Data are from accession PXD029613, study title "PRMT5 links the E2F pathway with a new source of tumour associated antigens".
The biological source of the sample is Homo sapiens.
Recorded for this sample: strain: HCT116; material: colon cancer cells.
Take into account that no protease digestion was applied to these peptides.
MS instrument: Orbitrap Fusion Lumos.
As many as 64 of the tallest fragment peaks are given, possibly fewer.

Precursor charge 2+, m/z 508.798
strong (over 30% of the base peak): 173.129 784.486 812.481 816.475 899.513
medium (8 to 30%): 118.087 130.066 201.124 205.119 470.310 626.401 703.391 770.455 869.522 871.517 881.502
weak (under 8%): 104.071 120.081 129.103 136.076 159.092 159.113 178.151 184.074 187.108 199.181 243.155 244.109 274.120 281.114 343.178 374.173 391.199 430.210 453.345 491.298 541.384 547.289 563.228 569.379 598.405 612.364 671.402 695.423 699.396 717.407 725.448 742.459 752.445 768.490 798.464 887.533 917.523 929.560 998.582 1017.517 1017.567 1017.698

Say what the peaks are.
| m/z | ion |
|---|---|
| 118.09 | y1 |
| 205.12 | y2 |
| 391.20 | y3 |
| 547.29 | y5 |
| 703.39 | y6 |
| 816.48 | y7 |
| 929.56 | y8 |
| 201.12 | b2 |
| 470.31 | b4 |
| 569.38 | b5 |
| 626.40 | b6 |
| 812.48 | b7 |
| 899.51 | b8 |
| 187.11 | y2-H2O |
| 430.21 | y4-H2O |
| 798.46 | y7-H2O |
| 881.50 | b8-H2O |
| 173.13 | a2 |
| 541.38 | a5 |
| 598.41 | a6 |
| 784.49 | a7 |
| 871.52 | a8 |
| 244.11 | int GW |
| 274.12 | int WS |
| 343.18 | int VGW |
| 159.09 | Imm-W |

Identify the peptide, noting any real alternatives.
  SLLRVGWSV (0.99)

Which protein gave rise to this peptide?
Heterogeneous nuclear ribonucleoprotein U-like protein 2 (HNRNPUL2, Q1KMD3), residues 312 to 320.

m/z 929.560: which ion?
You are looking at y8 at m/z 929.560, which corresponds to the last 8 residues (LLRVGWSV), charge 1+.

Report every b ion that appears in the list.
b2, b4, b5, b6, b7 and b8.